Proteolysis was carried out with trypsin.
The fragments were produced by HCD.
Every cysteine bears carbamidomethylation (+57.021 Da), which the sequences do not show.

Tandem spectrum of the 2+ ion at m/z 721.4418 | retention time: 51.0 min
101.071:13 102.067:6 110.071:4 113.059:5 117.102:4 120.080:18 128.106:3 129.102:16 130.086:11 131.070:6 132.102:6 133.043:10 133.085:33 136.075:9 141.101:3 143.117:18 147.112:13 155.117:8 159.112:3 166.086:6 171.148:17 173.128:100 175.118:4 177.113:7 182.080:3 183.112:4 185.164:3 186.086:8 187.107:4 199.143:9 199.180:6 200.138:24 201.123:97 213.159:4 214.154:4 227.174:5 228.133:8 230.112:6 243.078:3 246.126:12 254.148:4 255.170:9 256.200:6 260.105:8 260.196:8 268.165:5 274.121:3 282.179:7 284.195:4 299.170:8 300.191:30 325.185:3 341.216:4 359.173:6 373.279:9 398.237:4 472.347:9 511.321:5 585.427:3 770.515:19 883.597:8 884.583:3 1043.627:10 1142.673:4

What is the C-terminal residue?
K = lysine.

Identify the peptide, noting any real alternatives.
TVVVCIGQIVLLK [99%]

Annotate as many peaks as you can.
y1 147.112, y2 260.196, y3 373.279, y4 472.347, y5 585.427, y7 770.515, y8 883.597, y9 1043.627, b2 201.123, b3 300.191, y1-H2O 129.102, y1-NH3 130.086, b2-H2O 183.112, b3-H2O 282.179, a2 173.128, internal-VV-CO 171.148, internal-IV-CO 185.164, internal-GQ 186.086, internal-VV 199.143, internal-LL-CO 199.180, internal-IV 213.159, internal-LL 227.174, internal-CI-CO 246.126, internal-VC 260.105, internal-CI 274.121, internal-IGQ 299.170, internal-QIV 341.216, internal-VVC 359.173, internal-GQIV 398.237, immonium Q 101.071, immonium C(cam) 133.043

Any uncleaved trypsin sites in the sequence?
No missed sites.

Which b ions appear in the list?
b2 and b3.

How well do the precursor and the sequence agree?
The deviation from the calculated m/z of 721.4442 is -3.3 ppm.

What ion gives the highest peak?
The signal at m/z 173.128 is annotated a2: the first 2 residues (TV), charge 1+, minus CO.